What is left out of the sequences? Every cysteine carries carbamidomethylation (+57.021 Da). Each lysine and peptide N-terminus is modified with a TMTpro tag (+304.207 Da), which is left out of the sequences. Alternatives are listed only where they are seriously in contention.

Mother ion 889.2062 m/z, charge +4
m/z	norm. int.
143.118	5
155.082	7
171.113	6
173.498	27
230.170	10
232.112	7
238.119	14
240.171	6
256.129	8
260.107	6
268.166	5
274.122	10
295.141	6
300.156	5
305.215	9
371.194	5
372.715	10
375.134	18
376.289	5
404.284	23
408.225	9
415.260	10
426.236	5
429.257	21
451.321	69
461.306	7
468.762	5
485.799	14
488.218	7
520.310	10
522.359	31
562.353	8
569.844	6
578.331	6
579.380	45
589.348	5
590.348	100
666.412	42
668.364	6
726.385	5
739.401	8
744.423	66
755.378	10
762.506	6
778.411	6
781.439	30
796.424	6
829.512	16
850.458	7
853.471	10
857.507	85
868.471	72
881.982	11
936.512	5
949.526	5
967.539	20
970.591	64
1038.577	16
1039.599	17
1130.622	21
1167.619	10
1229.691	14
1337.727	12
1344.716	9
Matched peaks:
mz,ion
143.118,internal GI-CO
155.082,internal PG
171.113,internal GI
232.112,internal CV-CO
238.119,internal PGT-H2O
256.129,internal PGT
260.107,internal CV
268.166,internal PGI
274.122,internal LC
300.156,internal GLE
305.215,cleaved tag
371.194,internal GLEA
375.134,internal CVD
376.289,a1
404.284,b1
426.236,internal PGTLG
451.321,y1
461.306,b2
488.218,internal LCVD
522.359,y2
562.353,a3
579.380,y3
590.348,b3
666.412,y4
744.423,b5
781.439,y5
796.424,y14-NH3²⁺
829.512,a6
850.458,y6-H2O
853.471,y15²⁺
857.507,b6
868.471,y6
881.982,y16²⁺
949.526,y7-H2O
967.539,y7
970.591,b7
1038.577,y8
1130.622,b8
1167.619,y9
1229.691,b9
1337.727,y11
1344.716,b10
Best hit: VGEPGILCVDCSEAGPGTLGLEAVSDSGAK
How sure: 0.99
PTMs: only the fixed ones; Formula: C138[13C]14H251N35[15N]4O53S2; Monoisotopic mass: 3552.7937 Da; Matched intensity: 82%; Cleavages seen: 21 of 29; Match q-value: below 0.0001; From protein: Filamin-B (Flnb, Q80X90); Location: 1148-1177; Organism: Mus musculus; Observed mass: 3552.796 Da; Order taken from the database: P4-G5, C11-A14, P16-L19, G20-L21

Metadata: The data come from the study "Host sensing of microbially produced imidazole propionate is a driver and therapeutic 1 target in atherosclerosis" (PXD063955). Sample species: Mus musculus. Proteolysis was carried out with trypsin. The spectra come from Orbitrap Fusion, and fragmentation was by HCD.